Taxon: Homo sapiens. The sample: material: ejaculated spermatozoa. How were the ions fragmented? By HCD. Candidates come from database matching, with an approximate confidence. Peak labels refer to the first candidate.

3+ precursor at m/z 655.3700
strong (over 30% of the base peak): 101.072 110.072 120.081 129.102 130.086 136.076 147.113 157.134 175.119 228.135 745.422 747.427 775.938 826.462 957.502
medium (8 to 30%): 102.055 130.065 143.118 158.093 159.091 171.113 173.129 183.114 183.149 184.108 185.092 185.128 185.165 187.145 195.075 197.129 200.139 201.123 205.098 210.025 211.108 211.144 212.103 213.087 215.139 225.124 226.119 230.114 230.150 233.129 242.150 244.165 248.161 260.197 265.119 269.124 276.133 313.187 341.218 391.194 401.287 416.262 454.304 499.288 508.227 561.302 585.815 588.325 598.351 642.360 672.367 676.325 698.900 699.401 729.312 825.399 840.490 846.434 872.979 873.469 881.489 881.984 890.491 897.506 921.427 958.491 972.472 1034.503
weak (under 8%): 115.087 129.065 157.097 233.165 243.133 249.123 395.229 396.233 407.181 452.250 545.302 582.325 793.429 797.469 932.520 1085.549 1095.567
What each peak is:
175.119 → y1 +R
416.262 → y3 +LQ
545.302 → y4 +E
745.422 → y6 +SL
957.502 → y8 +PD
585.815 → y10 2+ +GR
642.360 → y11 2+ +L
698.900 → y12 2+ +L
747.427 → y13 2+ +P
775.938 → y14 2+ +G
826.462 → y15 2+ +T
890.491 → y16 2+ +Q
185.128 → b2 +AL
313.187 → b3 +Q
158.093 → y1-NH3
881.489 → y16-H2O 2+
881.984 → y16-NH3 2+
157.134 → a2
101.072 → Imm-Q
102.055 → Imm-E
699.401 → y12 2+ M+1
Assignment: ALQTGPLLGRPDSLELQR
Reliability: 99%
Molecular formula: C85H146N26O27 | Calculated mass: 1963.0851 Da | From protein: Radial spoke head protein 3 homolog (RSPH3, Q86UC2) | Protein positions: 204-221 | Species: Homo sapiens | Neutral mass: 1963.088 Da